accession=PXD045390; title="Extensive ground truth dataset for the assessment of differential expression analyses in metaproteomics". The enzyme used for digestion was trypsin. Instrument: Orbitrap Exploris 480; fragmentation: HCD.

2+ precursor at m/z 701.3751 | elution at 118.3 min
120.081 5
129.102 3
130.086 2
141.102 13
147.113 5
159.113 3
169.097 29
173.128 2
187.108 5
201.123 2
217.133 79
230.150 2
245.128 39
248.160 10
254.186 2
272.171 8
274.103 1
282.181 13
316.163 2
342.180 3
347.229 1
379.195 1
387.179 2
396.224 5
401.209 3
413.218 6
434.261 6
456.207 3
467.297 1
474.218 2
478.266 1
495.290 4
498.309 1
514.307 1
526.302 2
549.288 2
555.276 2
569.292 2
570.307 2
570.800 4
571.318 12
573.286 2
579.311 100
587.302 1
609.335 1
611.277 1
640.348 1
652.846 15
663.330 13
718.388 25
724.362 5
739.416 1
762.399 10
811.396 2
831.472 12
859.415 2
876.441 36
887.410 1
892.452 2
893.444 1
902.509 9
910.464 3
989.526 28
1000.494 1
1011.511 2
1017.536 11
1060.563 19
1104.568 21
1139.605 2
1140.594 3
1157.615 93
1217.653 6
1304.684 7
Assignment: PFPAINVNDSVTK (confident, 99%)
Mods: none
Elemental formula: C63H100N16O20
Theoretical neutral mass: 1400.7300 Da
Intensity explained: 80%
Cleavages seen: 12 of 12
Measured neutral mass: 1400.736 Da
Peptide ends: one end was not made by the enzyme
Residues whose order the peaks leave open: none
Peaks accounted for:
m/z 120.081: F immonium
m/z 129.102: y1-H2O
m/z 130.086: y1-NH3
m/z 141.102: internal PA-CO
m/z 147.113: y1
m/z 159.113: internal SV-CO
m/z 169.097: internal PA
m/z 173.128: internal VT-CO
m/z 187.108: internal SV
m/z 201.123: internal VT
m/z 217.133: a2
m/z 230.150: y2-H2O
m/z 245.128: b2
m/z 248.160: y2
m/z 282.181: internal PAI
m/z 316.163: internal FPA
m/z 342.180: b3
m/z 347.229: y3
m/z 396.224: internal PAIN
m/z 413.218: b4
m/z 434.261: y4
m/z 495.290: internal PAINV
m/z 498.309: a5
m/z 526.302: b5
m/z 549.288: y5
m/z 570.307: y11-H2O^2
m/z 570.800: y11-NH3^2
m/z 579.311: y11^2
m/z 609.335: internal PAINVN
m/z 640.348: b6
m/z 652.846: y12^2
m/z 663.330: y6
m/z 739.416: b7
m/z 762.399: y7
m/z 859.415: y8-NH3
m/z 876.441: y8
m/z 989.526: y9
m/z 1060.563: y10
m/z 1139.605: y11-H2O
m/z 1140.594: y11-NH3
m/z 1157.615: y11
m/z 1304.684: y12